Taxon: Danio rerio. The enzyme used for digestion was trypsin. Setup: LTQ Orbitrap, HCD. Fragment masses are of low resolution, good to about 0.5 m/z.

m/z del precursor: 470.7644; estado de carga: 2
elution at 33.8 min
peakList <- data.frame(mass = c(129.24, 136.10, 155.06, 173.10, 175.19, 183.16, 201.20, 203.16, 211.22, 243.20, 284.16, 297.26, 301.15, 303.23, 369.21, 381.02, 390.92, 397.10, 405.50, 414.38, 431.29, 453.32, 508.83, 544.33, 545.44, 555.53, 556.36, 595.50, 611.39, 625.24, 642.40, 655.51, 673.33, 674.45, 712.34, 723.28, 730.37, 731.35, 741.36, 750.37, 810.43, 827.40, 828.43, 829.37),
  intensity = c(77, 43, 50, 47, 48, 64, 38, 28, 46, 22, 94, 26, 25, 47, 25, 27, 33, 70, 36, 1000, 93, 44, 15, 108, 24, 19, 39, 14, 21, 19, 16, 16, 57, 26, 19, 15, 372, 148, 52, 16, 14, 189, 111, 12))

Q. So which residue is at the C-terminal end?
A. R (arginine).

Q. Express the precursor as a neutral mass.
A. 939.514 Da, the result of (m/z minus 1.00728) times 2.

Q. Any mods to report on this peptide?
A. Modifications to report: none.

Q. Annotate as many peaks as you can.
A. 175.19 -> y1; 183.16 -> a2; 211.22 -> b2; 303.23 -> y3; 369.21 -> a4; 397.10 -> b4; 414.38 -> y8^2+; 431.29 -> y4; 544.33 -> y5; 545.44 -> y5 isotope; 673.33 -> y6; 674.45 -> y6 isotope; 712.34 -> y7-18; 730.37 -> y7; 731.35 -> y7 isotope; 827.40 -> y8; 828.43 -> y8 isotope

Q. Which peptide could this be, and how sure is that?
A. LPGEIQGAR
ID confidence: high

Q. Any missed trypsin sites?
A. It has none.

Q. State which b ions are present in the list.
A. b2 and b4.

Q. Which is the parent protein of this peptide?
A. Claudin (cldn1, Q90XQ8), residues 73 to 81.